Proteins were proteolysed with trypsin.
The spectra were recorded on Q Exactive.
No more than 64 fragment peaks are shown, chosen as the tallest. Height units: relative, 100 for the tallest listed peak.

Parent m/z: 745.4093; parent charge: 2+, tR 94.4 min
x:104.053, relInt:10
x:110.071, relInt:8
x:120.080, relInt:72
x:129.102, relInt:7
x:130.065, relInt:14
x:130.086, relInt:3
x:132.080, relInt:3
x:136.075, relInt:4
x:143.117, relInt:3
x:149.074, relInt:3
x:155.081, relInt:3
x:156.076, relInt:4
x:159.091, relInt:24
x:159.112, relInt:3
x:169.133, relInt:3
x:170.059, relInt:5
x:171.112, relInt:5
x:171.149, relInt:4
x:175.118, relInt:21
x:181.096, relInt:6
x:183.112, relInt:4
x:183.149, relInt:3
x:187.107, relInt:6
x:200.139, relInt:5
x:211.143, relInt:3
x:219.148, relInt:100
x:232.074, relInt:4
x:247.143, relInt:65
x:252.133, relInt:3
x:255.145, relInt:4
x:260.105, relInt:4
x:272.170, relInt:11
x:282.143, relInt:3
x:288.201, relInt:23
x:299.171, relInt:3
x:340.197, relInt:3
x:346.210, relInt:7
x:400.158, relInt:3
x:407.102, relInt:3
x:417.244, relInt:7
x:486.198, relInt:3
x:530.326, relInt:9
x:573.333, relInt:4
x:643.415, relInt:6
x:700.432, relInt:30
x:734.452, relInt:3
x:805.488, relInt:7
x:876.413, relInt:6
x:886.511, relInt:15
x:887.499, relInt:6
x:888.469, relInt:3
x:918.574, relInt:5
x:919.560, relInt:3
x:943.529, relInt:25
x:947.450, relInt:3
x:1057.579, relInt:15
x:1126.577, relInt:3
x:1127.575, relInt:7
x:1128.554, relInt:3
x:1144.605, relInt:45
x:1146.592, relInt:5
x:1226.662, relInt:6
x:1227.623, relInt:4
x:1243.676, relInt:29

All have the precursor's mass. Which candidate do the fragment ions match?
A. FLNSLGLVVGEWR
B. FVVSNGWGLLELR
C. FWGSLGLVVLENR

Candidate B, FVVSNGWGLLELR.

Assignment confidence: 99%
Fragment annotation: {"a2": 219.148, "immonium F": 120.080, "b2": 247.143, "y10": 1144.605, "y6": 700.432, "y11": 1243.676, "y8": 943.529, "immonium W": 159.091, "y2": 288.201, "y1": 175.118, "y7": 886.511, "y9": 1057.579, "y4": 530.326, "y10-NH3": 1127.575, "y3": 417.244, "b3": 346.210, "internal VS": 187.107, "y5": 643.415, "internal GL": 171.112, "internal GL-CO": 143.117, "internal VS-CO": 159.112}